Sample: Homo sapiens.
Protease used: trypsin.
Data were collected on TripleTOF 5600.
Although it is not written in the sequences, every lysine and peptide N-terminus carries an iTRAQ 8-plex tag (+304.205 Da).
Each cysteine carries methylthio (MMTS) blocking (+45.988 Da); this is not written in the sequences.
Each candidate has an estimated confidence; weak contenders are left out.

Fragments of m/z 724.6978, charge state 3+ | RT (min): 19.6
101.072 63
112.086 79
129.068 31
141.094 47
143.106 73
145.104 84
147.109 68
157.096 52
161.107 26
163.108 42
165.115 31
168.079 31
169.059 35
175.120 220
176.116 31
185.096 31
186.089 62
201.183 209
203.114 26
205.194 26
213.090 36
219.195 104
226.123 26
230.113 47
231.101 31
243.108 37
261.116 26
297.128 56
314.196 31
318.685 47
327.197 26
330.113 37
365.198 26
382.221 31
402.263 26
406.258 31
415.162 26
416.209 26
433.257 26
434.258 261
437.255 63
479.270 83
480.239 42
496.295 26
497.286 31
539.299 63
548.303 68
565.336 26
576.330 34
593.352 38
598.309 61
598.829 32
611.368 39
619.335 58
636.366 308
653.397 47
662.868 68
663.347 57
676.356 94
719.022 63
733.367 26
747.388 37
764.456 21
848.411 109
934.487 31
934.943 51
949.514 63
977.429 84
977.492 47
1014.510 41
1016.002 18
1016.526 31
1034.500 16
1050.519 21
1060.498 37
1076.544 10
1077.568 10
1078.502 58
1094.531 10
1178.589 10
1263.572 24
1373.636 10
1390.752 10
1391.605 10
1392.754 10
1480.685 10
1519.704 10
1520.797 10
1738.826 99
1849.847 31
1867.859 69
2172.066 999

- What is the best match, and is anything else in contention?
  {"ENQGDETQGQQPPQRR": "99%"}

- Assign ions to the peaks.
  imm Q 101.07, imm R-NH3 112.09, y1 175.12, y2-NH3 314.20, y5-NH3^2+ 318.69, y5^2+ 327.20, internal-PQR 382.22, a1 406.26, internal-NQGD 415.16, b1 434.26, y4-NH3 539.30, b2 548.30, y10^2+ 598.31, y5-NH3 636.37, y5 653.40, b3 676.36, precursor-NH3^3+ 719.02, b4 733.37, b5 848.41, y8-NH3 949.51, b6 977.43, b7-H2O 1060.50, y9-NH3 1077.57, b7 1078.50, y10-NH3 1178.59, b9 1263.57, b10-H2O 1373.64, b11 1519.70, y15 1738.83, precursor 2172.07

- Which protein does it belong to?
  Y-box-binding protein 1 (YBX1, P67809), residues 265 to 280.

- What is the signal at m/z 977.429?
  mz=977.429; ion=b6; description=the first 6 residues (ENQGDE), charge 1+

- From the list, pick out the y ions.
  y1, y5, y10 and y15.